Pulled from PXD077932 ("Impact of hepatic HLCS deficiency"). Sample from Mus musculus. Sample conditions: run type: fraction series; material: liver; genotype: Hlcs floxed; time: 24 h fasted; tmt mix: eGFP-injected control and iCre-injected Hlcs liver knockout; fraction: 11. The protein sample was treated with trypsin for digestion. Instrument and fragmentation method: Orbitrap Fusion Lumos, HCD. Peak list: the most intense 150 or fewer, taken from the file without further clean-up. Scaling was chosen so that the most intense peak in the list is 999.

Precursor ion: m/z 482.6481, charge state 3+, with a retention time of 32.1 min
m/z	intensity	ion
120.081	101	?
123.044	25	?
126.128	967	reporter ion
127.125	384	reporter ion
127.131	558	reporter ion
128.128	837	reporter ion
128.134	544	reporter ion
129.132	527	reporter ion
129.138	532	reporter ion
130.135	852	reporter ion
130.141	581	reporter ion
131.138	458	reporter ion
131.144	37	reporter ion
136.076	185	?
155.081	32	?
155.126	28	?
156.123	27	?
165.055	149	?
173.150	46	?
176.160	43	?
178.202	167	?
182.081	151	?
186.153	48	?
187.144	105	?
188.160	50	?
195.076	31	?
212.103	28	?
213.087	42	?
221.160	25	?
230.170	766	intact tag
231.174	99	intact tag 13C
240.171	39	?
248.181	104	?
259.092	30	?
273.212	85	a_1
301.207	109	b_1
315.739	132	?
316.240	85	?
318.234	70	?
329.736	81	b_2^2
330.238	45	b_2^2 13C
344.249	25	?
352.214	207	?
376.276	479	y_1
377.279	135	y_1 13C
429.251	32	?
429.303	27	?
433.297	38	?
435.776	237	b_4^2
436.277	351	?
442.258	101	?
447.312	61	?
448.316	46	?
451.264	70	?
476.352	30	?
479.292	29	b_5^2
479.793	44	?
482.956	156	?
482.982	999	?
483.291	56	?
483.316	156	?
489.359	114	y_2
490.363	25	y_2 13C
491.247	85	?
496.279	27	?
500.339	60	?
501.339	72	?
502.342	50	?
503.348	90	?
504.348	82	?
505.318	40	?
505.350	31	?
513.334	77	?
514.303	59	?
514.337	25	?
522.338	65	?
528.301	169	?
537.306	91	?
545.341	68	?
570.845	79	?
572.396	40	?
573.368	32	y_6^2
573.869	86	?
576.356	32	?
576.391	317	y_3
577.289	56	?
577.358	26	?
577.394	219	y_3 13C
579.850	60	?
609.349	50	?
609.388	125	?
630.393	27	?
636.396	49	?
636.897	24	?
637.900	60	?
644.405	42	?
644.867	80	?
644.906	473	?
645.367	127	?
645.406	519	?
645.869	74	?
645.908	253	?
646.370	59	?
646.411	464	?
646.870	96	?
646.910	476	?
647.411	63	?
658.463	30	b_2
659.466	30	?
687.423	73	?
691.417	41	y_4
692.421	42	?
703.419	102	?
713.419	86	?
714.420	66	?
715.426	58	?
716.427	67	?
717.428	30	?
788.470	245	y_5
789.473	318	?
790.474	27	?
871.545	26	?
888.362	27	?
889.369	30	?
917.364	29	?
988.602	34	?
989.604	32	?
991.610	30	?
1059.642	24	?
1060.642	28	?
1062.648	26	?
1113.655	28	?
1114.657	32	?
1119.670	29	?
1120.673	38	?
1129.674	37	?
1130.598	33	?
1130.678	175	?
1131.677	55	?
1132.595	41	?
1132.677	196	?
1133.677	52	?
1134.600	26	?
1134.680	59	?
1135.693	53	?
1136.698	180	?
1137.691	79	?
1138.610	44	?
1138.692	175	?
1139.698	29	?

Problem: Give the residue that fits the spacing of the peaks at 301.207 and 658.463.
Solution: The spacing of 357.256 matches lysine (K) with a TMT 6/10/11-plex tag, whose residue mass is 357.258.

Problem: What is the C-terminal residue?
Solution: K, lysine.

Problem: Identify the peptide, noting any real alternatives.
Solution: (tmt)-AK(tmt)PDSLK(tmt)
Confidence: 0.99

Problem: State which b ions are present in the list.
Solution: b1, b2, b4 and b5.